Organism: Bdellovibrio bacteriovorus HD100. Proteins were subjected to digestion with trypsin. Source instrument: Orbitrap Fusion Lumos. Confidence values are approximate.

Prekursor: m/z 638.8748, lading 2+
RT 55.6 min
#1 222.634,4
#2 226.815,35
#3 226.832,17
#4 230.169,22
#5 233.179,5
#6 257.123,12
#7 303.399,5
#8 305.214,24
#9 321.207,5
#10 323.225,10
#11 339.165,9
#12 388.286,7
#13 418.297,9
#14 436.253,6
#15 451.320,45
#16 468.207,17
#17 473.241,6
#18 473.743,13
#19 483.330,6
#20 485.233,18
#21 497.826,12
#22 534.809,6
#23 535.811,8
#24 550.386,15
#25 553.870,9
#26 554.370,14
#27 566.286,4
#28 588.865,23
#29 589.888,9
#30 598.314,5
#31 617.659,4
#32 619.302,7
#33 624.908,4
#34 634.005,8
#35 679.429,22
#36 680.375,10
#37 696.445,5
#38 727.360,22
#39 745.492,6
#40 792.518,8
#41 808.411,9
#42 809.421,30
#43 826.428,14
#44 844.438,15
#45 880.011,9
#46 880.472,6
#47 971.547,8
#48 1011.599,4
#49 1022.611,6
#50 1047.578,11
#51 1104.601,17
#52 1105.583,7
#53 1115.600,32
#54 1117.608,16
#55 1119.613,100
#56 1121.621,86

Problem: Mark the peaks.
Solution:
- y1 +K[+304.2071], 451.320
- y2 +V, 550.386
- y3 +E, 679.429
- y4 +L, 792.518
- b5, 485.233
- b6 +L, 598.314
- b7 +E, 727.360
- b8 +V, 826.428
- b5-NH3, 468.207
- b8-H2O, 808.411
- cleaved tag, 305.214

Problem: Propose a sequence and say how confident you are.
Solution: [+42.0106]-AIGSNLEVK[+304.2071] (near certain, 99%)